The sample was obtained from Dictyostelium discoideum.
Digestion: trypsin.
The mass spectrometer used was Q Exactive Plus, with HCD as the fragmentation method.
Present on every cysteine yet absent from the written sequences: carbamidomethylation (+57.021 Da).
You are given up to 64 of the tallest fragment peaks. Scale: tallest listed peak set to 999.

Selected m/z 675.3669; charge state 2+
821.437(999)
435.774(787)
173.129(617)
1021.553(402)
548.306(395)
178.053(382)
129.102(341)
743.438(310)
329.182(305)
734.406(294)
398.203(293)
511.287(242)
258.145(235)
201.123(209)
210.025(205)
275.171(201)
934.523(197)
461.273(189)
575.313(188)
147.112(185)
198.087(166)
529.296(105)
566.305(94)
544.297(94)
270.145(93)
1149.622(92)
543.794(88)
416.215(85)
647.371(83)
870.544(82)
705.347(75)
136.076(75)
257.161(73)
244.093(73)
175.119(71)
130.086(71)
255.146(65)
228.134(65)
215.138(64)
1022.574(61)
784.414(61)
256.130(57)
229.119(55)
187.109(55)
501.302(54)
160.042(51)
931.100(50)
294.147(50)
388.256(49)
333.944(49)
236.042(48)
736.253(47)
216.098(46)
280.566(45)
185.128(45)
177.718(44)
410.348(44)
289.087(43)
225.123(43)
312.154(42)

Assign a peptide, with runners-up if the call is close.
* SLQSISSVSSVQK (0.99)

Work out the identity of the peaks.
y1-H2O	129.102
y1-NH3	130.086
y1	147.112
a2	173.129
internal-SV	187.109
internal-QS-H2O	198.087
b2	201.123
internal-QS	216.098
internal-VQ	228.134
y2-H2O	257.161
y2-NH3	258.145
y2	275.171
b3-NH3	312.154
b3	329.182
b4-H2O	398.203
b4	416.215
y4	461.273
a5	501.302
y10++	511.287
b5	529.296
y5	548.306
y11-H2O++	566.305
y11++	575.313
y6	647.371
y7	734.406
b8-H2O	784.414
y8	821.437
y9	934.523
y10	1021.553
y11	1149.622

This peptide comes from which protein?
Uncharacterized transmembrane protein DDB_G0286193 (DDB_G0286193, Q54M59), residues 5 to 17 (shared; other genes: 1).

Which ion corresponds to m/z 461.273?
Assignment for m/z 461.273: y4, i.e. the last 4 residues (SVQK), charge 1+.

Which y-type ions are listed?
y1, y2, y4, y5, y6, y7, y8, y9, y10 and y11.